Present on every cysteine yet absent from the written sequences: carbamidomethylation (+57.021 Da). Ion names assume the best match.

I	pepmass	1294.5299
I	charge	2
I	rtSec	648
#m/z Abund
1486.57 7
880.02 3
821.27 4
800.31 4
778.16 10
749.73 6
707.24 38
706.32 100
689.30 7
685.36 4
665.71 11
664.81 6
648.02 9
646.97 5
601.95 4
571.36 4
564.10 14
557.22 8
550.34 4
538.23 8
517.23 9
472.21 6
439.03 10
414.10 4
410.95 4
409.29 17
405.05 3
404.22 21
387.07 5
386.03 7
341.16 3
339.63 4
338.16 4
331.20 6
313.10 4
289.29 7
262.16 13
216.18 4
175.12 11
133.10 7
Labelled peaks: 706.32 y6; 707.24 y6 13C; 404.22 b3-H2O; 409.29 y3; 262.16 y2 or b2; 175.12 y1; 778.16 b6; 648.02 b5-NH3; 538.23 y4; 689.30 y6-NH3; 550.34 b4; 821.27 y7; 405.05 b3-H2O 13C
Leading candidate: TCCQDIVNDVSSDGSEDPAEFSR (confidence 0.90)
Modifications: only the fixed ones; Elemental formula: C102H158N30O45S2; Theoretical neutral mass: 2587.0439 Da; Mass error: +0.5 ppm; Matched intensity: 61%; Observed mass: 2587.045 Da; Residues whose order the peaks leave open: T1-Q4, D5-I6, V7-E16, P18-A19, F21-S22

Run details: The enzyme used for digestion was trypsin. The instrument in this experiment was Orbitrap Fusion Lumos. Fragments were measured at unit resolution, so match them within 0.5 m/z.